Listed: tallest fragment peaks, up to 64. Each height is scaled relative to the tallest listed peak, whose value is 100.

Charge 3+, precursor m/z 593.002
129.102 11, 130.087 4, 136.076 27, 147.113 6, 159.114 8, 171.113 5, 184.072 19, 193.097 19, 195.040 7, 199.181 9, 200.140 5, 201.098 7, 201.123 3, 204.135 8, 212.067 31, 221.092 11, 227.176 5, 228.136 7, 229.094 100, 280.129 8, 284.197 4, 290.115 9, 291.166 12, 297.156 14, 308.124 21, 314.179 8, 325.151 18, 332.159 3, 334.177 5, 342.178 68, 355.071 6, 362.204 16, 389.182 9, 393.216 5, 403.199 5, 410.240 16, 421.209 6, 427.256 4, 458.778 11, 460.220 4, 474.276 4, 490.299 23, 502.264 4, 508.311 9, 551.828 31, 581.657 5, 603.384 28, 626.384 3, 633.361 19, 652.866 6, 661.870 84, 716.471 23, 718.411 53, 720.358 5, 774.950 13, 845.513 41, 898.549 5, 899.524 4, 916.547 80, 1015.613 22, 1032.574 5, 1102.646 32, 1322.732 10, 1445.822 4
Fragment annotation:
- 147.113: y1
- 204.135: y2
- 291.166: y3
- 362.204: y4
- 490.299: y5
- 603.384: y6
- 716.471: y7
- 845.513: y8
- 916.547: y9
- 458.778: y9^2
- 1015.613: y10
- 508.311: y10^2
- 1102.646: y11
- 551.828: y11^2
- 633.361: y12^2
- 1322.732: y13
- 661.870: y13^2
- 718.411: y14^2
- 774.950: y15^2
- 229.094: b2
- 342.178: b3
- 129.102: y1-H2O
- 130.087: y1-NH3
- 899.524: y9-NH3
- 652.866: y13-H2O^2
- 212.067: b2-NH3
- 325.151: b3-NH3
- 201.098: a2
- 171.113: internal LG
- 193.097: internal GY-CO
- 199.181: internal LL-CO
- 200.140: internal KA
- 221.092: internal GY
- 227.176: internal LL
- 228.136: internal NL
- 284.197: internal LLG
- 290.115: internal GYS-H2O
- 308.124: internal GYS
- 334.177: internal LGY
- 421.209: internal LGYS
- 427.256: internal AEIL
- 136.076: imm. Y
Proposed sequence: NNLLGYSVAEILKASGK - very strong, 99%
Molecular formula: C79H133N21O25 | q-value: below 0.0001 | Precursor neutral mass: 1775.984 Da

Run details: Species in the dataset: Cellulophaga lytica and Pseudosulfitobacter pseudonitzschiae. Sample details: material: cells from agar colonies; medium: RMAR agar (1.2% agar). Proteolysis: trypsin. Instrument = Orbitrap Exploris 480; fragmentation = HCD.